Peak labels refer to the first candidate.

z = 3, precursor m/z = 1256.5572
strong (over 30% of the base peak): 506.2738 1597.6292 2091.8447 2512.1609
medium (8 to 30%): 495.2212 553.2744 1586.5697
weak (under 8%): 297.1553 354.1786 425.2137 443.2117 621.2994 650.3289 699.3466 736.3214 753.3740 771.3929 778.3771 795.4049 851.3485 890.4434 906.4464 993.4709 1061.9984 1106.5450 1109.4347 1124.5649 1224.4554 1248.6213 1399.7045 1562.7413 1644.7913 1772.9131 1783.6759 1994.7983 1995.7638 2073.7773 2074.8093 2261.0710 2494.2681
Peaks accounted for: y4 = 506.2738, y5 = 621.2994, y6 = 736.3214, y7 = 851.3485, y9 = 1109.4347, y10 = 1224.4554, y13 = 1597.6292, y15 = 1783.6759, y17 = 1994.7983, y18 = 2091.8447, b4 = 443.2117, b8 = 771.3929, b11 = 1124.5649, y18-17 = 2074.8093, b8-18 = 753.3740, b11-18 = 1106.5450, int(QPA) = 297.1553, int(PQQ) = 354.1786, int(QQPA) = 425.2137, int(PPNGE) = 495.2212, int(PAQQQ) = 553.2744, int(PQQPAQ) = 650.3289
Peptide call: LAEELGASPQQPAQQQPPNGEPFEDEEDDDPYAR
Estimated confidence: 0.90
Runners-up: none in contention
Mods: none | Calculated monoisotopic mass: 3766.6507 Da | Precursor mass error: -0.2 ppm | Intensity explained: 60% | Bonds covered: 13 of 33 | Protein match: DUF3073 domain-containing protein (SRIMR7_21105, A0ABY3Z3V9) | Measured neutral mass: 3766.650 Da

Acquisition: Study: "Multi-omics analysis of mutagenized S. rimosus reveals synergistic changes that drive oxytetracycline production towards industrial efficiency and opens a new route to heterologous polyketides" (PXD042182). Sample: Streptomyces rimosus subsp. rimosus. Sample conditions: material: cells. Digestion protease: trypsin. Instrument for these spectra: Q Exactive HF. Fragment peaks have been charge-reduced to 1+ wherever their charge could be determined.